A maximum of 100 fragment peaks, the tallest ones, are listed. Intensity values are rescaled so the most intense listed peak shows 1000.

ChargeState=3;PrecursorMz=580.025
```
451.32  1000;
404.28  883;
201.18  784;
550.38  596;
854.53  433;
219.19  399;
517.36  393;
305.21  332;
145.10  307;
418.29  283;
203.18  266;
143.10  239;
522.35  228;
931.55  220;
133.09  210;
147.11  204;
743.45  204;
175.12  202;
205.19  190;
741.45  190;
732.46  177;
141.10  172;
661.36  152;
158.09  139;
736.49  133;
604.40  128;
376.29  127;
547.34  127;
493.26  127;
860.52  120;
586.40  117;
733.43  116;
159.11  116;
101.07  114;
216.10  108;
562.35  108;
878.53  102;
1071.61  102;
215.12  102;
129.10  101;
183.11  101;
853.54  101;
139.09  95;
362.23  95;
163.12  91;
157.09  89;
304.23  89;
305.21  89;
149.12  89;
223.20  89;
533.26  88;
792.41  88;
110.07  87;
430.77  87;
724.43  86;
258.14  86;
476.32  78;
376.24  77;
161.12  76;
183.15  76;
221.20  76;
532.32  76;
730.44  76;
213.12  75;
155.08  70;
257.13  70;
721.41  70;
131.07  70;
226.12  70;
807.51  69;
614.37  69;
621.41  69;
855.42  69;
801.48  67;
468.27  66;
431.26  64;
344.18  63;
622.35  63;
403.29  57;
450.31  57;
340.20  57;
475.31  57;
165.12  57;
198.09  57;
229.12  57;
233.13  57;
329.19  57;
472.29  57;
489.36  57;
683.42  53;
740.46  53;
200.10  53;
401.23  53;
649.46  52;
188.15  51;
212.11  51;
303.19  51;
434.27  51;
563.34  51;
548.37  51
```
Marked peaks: 451.32 = y1, 550.38 = y2, 649.46 = y3, 736.49 = y4, 404.28 = b1, 517.36 = b2, 604.40 = b3, 732.46 = b4, 860.52 = b5, 931.55 = b6, 586.40 = b3-H2O, 1071.61 = b8-H2O, 376.29 = a1, 258.14 = int ASV, 305.21 = cleaved tag
Possible identities:
1) [iTRAQ8plex]-VLSQQAASVVK[iTRAQ8plex] (99%)
Mods: an iTRAQ 8-plex tag on the N-terminus and an iTRAQ 8-plex tag on K11
Molecular formula: C63[13C]14H136N20[15N]2O22
Theoretical neutral mass: 1737.0610 Da
Backbone bonds with an ion: 10 of 10
Source protein: Adenylosuccinate lyase (ADSL, P30566)
Protein positions: 405-415
Protein's organism: Homo sapiens

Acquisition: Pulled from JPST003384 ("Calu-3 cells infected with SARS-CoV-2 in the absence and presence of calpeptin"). The sample was prepared from Homo sapiens. Sample details: strain: Calu-3; material: cells. The protease here was trypsin. Which instrument? TripleTOF 5600.